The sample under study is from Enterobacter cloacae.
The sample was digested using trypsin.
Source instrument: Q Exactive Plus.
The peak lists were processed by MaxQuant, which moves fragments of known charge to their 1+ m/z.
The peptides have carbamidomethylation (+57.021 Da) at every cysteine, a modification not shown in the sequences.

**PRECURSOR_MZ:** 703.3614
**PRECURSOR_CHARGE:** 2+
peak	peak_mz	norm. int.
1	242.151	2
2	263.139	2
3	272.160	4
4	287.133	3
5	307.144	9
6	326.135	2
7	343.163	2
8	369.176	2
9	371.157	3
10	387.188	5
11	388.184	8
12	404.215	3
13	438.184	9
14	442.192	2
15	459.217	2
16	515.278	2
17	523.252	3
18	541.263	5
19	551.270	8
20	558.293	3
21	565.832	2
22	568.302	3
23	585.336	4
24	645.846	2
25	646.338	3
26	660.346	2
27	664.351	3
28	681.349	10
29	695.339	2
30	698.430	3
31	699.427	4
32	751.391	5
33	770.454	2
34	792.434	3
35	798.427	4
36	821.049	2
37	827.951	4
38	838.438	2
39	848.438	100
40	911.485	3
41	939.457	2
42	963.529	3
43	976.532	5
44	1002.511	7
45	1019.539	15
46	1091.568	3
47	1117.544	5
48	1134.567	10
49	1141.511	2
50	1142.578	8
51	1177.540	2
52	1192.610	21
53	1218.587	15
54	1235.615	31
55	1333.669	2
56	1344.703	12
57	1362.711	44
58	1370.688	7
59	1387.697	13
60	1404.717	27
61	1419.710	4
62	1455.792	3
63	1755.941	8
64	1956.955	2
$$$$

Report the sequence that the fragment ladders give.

Precursor m/z 703.3614 at 2+ works out to 1404.708 Da neutral mass.

y series read C-terminus first; origin at water plus a proton (19.018):
y2 307.144: +288.126 = possibly C(+57.02) + K (order not shown)
y3 438.184: +131.040 = M
y4 551.270: +113.086 = L/I
y5 664.351: +113.081 = L/I
y6 751.391: +87.040 = S
y7 848.438: +97.047 = P
y8 1019.539: +171.101 = K(+43.01)
y9 1134.567: +115.028 = D
y10 1235.615: +101.048 = T
MH+ minus the last y ion: 170.10 = possibly A + V, or G + L/I (order not shown)

b ions: N-terminus first, starting mass one proton (1.007):
b 272.160: +271.153 = an open gap
b 387.188: +115.028 = D
b 558.293: +171.105 = K(+43.01)

Reading, N- to C-terminus: <gap 170.10>TDK(+43.01)PSLLM<gap 288.126> (unresolved stretches are given as masses). L is written for L/I.

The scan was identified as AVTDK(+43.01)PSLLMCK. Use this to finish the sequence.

- AV: calculated 170.106, observed 170.10
- C(+57.02)K: calculated 288.126, observed 288.126
The peptide's calculated mass is 1404.711 Da.

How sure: fairly confident, 90%
Assignments:
  307.144 y2
  438.184 y3
  551.270 y4
  664.351 y5
  751.391 y6
  848.438 y7
  1019.539 y8
  1134.567 y9
  1235.615 y10
  272.160 b3
  387.188 b4
  558.293 b5
  1002.511 y8-NH3
  1117.544 y9-NH3
  1218.587 y10-NH3
  369.176 b4-H2O
  541.263 b5-NH3
  838.438 b8-NH3
  287.133 internal DK(+43.01)
  388.184 internal TDK(+43.01)